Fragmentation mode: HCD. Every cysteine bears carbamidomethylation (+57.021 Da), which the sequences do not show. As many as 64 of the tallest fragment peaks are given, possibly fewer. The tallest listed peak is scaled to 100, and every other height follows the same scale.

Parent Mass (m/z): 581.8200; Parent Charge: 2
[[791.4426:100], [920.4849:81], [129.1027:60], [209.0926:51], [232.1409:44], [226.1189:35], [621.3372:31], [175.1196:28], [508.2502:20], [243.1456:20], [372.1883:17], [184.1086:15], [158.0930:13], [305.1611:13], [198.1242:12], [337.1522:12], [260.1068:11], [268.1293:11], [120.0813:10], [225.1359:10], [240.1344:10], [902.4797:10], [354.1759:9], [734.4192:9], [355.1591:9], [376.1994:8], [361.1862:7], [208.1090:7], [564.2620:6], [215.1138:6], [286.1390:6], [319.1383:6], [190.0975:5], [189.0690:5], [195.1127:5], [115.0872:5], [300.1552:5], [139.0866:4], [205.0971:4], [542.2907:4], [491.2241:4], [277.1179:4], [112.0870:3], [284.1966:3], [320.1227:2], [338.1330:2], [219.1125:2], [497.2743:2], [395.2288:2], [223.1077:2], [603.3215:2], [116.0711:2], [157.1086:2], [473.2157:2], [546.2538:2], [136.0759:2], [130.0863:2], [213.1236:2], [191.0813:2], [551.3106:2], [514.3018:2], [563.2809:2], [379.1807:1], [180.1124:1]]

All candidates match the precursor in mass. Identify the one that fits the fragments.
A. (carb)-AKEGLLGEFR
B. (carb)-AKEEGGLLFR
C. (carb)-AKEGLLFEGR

(carb)-AKEGLLFEGR, labeled C. b and y ions matched: 9 for A, 5 for B and 11 for C.

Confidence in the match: 90%
Peak identities: 175.1196 (y1), 232.1409 (y2), 361.1862 (y3), 508.2502 (y4), 621.3372 (y5), 734.4192 (y6), 791.4426 (y7), 920.4849 (y8), 243.1456 (b2), 372.1883 (b3), 542.2907 (b5), 157.1086 (y1-H2O), 158.0930 (y1-NH3), 215.1138 (y2-NH3), 491.2241 (y4-NH3), 603.3215 (y5-H2O), 902.4797 (y8-H2O), 225.1359 (b2-H2O), 226.1189 (b2-NH3), 354.1759 (b3-H2O), 355.1591 (b3-NH3), 514.3018 (a5), 277.1179 (internal FE), 284.1966 (internal GLL), 300.1552 (internal EGL), 112.0870 (immonium R-NH3), 120.0813 (immonium F)